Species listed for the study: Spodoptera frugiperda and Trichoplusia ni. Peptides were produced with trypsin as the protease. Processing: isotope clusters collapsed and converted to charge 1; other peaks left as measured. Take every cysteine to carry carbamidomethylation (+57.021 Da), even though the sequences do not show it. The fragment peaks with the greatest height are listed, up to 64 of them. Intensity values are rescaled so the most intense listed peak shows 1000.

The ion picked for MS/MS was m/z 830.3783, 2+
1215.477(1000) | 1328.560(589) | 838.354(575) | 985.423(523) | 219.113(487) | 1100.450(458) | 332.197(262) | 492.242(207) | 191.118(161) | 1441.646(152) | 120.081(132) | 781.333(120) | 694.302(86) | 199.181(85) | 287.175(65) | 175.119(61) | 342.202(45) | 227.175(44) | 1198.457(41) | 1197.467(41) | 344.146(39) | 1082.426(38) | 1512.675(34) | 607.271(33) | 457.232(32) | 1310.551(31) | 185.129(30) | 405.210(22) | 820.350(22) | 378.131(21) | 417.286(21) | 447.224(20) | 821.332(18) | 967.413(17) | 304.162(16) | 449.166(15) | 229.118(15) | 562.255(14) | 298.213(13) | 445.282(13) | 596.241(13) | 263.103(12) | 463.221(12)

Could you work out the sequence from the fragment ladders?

For the precursor at m/z 830.3783 in charge state 2+, the neutral mass is 1658.742 Da.

For the y series, read from the C-terminus and start from water plus a proton (19.018):
y1 175.119: +156.101 = R
y2 304.162: +129.043 = E
y3 405.210: +101.048 = T
y4 492.242: +87.032 = S
y5 607.271: +115.029 = D
y6 694.302: +87.031 = S
y7 781.333: +87.031 = S
y8 838.354: +57.021 = G
y9 985.423: +147.069 = F
y10 1100.450: +115.027 = D
y11 1215.477: +115.027 = a mass that would fit D
y12 1328.560: +113.083 = L/I
y13 1441.646: +113.086 = L/I
y14 1512.675: +71.029 = A
Remainder from the last y ion to MH+: 147.07 = F

Reading the b ions from the N-terminus, with a proton (1.007) as the start:
b2 219.113: +218.106 = possibly A + F (order not shown)
b3 332.197: +113.084 = L/I
b4 445.282: +113.085 = L/I

Putting the steps together: FALL[115.027]DFGSSDSTER. This is not a full sequence. Read L as L or I.

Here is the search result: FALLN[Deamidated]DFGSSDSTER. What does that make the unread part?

115.027: N[Deamidated], 115.027 by calculation
Total: 1658.742 Da calculated, 1658.742 Da from the precursor.

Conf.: 0.99
Marked peaks:
y11 1215.477
y12 1328.560
y8 838.354
y9 985.423
b2 219.113
y10 1100.450
b3 332.197
y4 492.242
a2 191.118
y13 1441.646
F immonium 120.081
y7 781.333
y6 694.302
int LL-CO 199.181
y1 175.119
int LLN[Deamidated] 342.202
int LL 227.175
y11-NH3 1198.457
y11-H2O 1197.467
int LN[Deamidated]D 344.146
y14 1512.675
y5 607.271
int LLN[Deamidated]D 457.232
y12-H2O 1310.551
int AL 185.129
y3 405.210
y8-H2O 820.350
int N[Deamidated]DF 378.131
a4 417.286
y8-NH3 821.332
y9-H2O 967.413
y2 304.162
int LN[Deamidated] 229.118
int ALL 298.213
b4 445.282
int DF 263.103